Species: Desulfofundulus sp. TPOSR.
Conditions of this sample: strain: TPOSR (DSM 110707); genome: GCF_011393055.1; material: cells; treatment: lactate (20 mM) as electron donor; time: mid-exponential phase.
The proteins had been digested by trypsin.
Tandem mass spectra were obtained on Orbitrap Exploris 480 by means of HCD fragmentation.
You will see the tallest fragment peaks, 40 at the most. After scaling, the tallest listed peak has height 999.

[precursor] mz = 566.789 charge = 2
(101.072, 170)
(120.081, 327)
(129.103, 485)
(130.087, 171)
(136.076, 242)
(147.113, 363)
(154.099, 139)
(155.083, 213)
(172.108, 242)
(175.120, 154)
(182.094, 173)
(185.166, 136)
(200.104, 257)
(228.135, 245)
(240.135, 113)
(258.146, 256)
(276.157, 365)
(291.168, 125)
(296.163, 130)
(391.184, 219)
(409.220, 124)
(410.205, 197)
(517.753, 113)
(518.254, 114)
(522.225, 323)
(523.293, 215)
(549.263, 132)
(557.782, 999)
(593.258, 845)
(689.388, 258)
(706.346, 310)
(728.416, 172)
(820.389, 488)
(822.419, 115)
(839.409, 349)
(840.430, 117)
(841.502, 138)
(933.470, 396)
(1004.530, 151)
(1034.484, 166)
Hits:
1. QALNIAMDEK: very high
Chemical formula: C47H81N13O17S | Monoisotopic mass: 1131.5594 Da | Bond coverage: 8 of 9 | From protein: Type I phosphodiesterase / nucleotide pyrophosphatase (SAMN02745219_02527, A0A1M6J6Q6) | Observed mass: 1131.563 Da
Ions assigned:
  147.11 y1+
  276.16 y2+
  391.18 y3+
  522.23 y4+
  593.26 y5+
  706.35 y6+
  820.39 y7+
  933.47 y8+
  200.10 b2+
  129.10 y1-H2O+
  130.09 y1-NH3+
  258.15 y2-H2O+
  182.09 b2-H2O+
  296.16 b3-NH3+
  409.22 b4-H2O+
  410.21 b4-NH3+
  523.29 b5-NH3+
  839.41 b8-H2O+
  101.07 a1+
  172.11 a2+
  557.78 precursor-H2O++
  228.14 int. LN